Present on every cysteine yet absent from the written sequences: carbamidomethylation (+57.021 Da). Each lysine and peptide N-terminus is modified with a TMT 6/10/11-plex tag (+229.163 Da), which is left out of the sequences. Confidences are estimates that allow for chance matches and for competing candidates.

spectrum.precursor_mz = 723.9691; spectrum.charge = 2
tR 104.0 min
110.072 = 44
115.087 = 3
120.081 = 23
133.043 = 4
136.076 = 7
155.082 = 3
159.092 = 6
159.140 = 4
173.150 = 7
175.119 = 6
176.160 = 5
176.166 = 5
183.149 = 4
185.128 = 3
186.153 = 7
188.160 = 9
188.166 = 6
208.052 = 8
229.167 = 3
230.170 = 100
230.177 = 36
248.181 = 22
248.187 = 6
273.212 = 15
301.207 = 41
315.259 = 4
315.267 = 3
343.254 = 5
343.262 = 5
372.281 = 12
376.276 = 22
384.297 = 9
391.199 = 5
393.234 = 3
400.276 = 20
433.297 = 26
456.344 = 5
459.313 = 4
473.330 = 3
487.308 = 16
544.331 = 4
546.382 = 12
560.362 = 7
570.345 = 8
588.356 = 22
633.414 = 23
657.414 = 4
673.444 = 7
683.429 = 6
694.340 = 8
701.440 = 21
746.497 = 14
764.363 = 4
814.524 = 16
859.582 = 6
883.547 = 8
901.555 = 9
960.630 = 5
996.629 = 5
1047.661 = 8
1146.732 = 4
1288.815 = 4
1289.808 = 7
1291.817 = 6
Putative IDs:
#1 AVSTLLSLGK (prob. 99%)
Chemical formula: C60[13C]8H121N13[15N]2O18; Precursor mass error: +0.9 ppm; Protein's organism: Homo sapiens; Measured neutral mass: 1445.924 Da; Order taken from the database: none
Identified fragments: 230.170 is cleaved tag | 273.212 is a1 | 301.207 is b1 | 372.281 is a2 | 376.276 is y1 | 400.276 is b2 | 433.297 is y2 | 459.313 is a3 | 487.308 is b3 | 546.382 is y3 | 560.362 is a4 | 570.345 is b4-H2O | 588.356 is b4 | 633.414 is y4 | 673.444 is a5 | 683.429 is b5-H2O | 701.440 is b5 | 746.497 is y5 | 814.524 is b6 | 859.582 is y6 | 883.547 is b7-H2O | 901.555 is b7 | 960.630 is y7 | 996.629 is b8-H2O | 1047.661 is y8 | 1146.732 is y9

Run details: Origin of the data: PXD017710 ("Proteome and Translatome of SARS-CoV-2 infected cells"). organism=Homo sapiens. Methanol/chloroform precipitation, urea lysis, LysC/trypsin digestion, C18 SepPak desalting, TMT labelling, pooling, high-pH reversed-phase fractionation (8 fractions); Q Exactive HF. Peptides were generated by digestion with trypsin. Instrument used: Q Exactive HF. Fragmentation used: HCD.